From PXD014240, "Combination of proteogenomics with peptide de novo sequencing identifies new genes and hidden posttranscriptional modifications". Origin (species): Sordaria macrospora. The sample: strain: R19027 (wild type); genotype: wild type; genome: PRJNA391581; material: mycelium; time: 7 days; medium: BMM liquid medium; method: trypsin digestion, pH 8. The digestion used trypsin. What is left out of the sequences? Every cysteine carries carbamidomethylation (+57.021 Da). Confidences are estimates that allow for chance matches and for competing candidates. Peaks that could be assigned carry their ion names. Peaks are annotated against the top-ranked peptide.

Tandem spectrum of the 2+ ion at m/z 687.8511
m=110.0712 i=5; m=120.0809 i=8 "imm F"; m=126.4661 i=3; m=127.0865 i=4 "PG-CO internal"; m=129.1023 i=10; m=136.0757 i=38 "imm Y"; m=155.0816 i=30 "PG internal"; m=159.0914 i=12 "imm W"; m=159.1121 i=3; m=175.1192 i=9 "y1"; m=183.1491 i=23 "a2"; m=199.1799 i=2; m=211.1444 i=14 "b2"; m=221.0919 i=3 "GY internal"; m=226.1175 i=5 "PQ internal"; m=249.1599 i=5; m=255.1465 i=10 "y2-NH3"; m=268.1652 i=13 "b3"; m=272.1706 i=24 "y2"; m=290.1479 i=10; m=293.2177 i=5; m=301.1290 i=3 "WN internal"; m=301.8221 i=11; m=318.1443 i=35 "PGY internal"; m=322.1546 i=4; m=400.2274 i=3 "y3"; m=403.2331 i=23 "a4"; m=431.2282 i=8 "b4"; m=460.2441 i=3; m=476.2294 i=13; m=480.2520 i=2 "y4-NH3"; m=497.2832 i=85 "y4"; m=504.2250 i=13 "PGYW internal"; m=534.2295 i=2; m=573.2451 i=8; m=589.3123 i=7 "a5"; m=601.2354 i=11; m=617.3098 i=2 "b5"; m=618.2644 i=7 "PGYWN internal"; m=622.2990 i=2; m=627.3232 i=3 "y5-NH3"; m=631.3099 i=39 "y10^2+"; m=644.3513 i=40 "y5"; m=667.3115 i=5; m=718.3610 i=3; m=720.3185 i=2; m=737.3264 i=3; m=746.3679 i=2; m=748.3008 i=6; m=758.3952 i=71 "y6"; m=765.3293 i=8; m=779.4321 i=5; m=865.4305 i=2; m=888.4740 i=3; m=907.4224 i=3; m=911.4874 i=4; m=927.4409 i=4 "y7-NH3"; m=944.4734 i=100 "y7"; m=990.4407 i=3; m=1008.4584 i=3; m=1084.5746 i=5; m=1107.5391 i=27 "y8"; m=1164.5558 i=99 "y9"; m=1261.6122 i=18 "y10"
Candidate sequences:
#1 LPGYWNFPQPR: 99%
Formula: C67H91N17O15 | Theoretical neutral mass: 1373.6881 Da | Precursor error: -0.3 ppm | Share of listed intensity explained: 84% | From protein: Amine oxidase domain-containing protein (SMACR_05649, A0A8S8ZDI6) | Residues: 166-176 | Precursor neutral mass: 1373.688 Da | Order not shown by the fragments: none